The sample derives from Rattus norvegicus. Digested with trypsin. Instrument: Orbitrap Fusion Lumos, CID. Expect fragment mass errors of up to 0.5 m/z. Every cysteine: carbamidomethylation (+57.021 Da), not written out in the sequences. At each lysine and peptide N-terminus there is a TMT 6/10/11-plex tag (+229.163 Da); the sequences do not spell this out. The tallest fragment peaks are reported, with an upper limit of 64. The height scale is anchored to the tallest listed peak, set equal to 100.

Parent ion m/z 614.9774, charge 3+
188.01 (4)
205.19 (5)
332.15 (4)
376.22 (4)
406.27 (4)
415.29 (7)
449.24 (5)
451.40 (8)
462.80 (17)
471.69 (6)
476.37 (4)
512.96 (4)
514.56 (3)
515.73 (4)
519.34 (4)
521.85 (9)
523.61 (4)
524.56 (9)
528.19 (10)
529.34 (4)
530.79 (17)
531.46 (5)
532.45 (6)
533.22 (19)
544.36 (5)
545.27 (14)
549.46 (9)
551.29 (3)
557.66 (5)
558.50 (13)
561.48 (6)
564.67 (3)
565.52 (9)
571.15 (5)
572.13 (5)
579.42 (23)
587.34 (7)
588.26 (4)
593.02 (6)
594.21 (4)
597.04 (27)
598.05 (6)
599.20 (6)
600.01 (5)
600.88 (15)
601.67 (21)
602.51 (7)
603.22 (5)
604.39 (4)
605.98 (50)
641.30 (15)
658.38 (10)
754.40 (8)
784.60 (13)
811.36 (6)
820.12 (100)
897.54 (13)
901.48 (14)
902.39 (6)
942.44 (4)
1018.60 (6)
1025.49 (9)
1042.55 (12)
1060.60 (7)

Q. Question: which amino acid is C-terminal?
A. Residue: tryptophan (W).

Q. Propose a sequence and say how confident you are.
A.
1. ADDPNSIFLIDHAW, probability 0.99

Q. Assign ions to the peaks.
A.
- y1, 205.19
- y4, 528.19
- y5, 641.30
- y6, 754.40
- y7, 901.48
- y7²⁺, 451.40
- y9²⁺, 551.29
- b7, 942.44
- b7²⁺, 471.69
- b8²⁺, 545.27
- b9²⁺, 601.67
- b10²⁺, 658.38
- b12²⁺, 784.60
- b13²⁺, 820.12
- b7-H2O²⁺, 462.80
- y4 M+1, 529.34
- y7 M+1, 902.39

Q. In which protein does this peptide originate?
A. Tubulin tyrosine ligase like 12 (Ttll12, D4A1Q9), residues 155 to 168.

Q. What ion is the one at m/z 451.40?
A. m/z: 451.40 | Ion: y7²⁺ | Description: the last 7 residues (FLIDHAW), charge 2+

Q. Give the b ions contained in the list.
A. b7, b8, b9, b10, b12 and b13.

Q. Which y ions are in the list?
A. y1, y4, y5, y6, y7 and y9.